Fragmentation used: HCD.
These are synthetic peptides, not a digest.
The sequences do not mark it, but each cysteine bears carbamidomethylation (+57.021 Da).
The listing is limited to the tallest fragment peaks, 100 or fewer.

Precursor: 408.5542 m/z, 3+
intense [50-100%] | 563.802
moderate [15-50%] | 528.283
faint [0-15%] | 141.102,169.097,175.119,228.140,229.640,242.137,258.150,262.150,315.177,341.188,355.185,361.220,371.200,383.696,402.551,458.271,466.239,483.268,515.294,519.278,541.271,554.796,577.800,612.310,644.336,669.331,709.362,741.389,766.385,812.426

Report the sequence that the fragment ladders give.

With a charge of 3+, the precursor at m/z 408.5542 amounts to 1222.641 Da as a neutral molecule.

y series, C-terminal residue first, counted from water plus a proton (19.018):
y1 175.119: +156.101 = R
y2 262.150: +87.031 = S
y3 361.220: +99.070 = V
y4 458.271: +97.051 = P
y5 515.294: +57.023 = G
y6 644.336: +129.042 = E
y7 741.389: +97.053 = P
y8 812.426: +71.037 = A
From the last y ion to the whole peptide (MH+): 411.22 = an unread stretch

Reading from the N-terminal end, the b series starts at a proton (1.007):
b2 169.097: +168.090 = possibly A + P
b? 483.268: +314.171 = possibly K + W
b? 709.362: +226.094 = possibly E + P
b? 766.385: +57.023 = G

The complement of y 812.426 lies 243.13 from b 169.097: possibly D + K, or R + S

These steps get as far as <gap 168.090><gap 243.13>APEGPVSR, leaving the gaps open.

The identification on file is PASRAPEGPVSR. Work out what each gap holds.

PA accounts for the 168.090 gap (calc. 168.090).
SR accounts for the 243.13 gap (calc. 243.133).
The whole peptide comes to 1222.642 Da, against 1222.641 measured.

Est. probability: 99%
What each peak is: 175.119 y1 | 262.150 y2 | 361.220 y3 | 458.271 y4 | 229.640 y4 2+ | 515.294 y5 | 258.150 y5 2+ | 644.336 y6 | 741.389 y7 | 371.200 y7 2+ | 812.426 y8 | 528.283 y10 2+ | 563.802 y11 2+ | 169.097 b2 | 483.268 b5 | 242.137 b5 2+ | 709.362 b7 | 355.185 b7 2+ | 766.385 b8 | 383.696 b8 2+ | 519.278 y10-H2O 2+ | 554.796 y11-H2O 2+ | 466.239 b5-NH3 | 141.102 a2 | 402.551 prec-H2O 3+ | 315.177 internal-ASR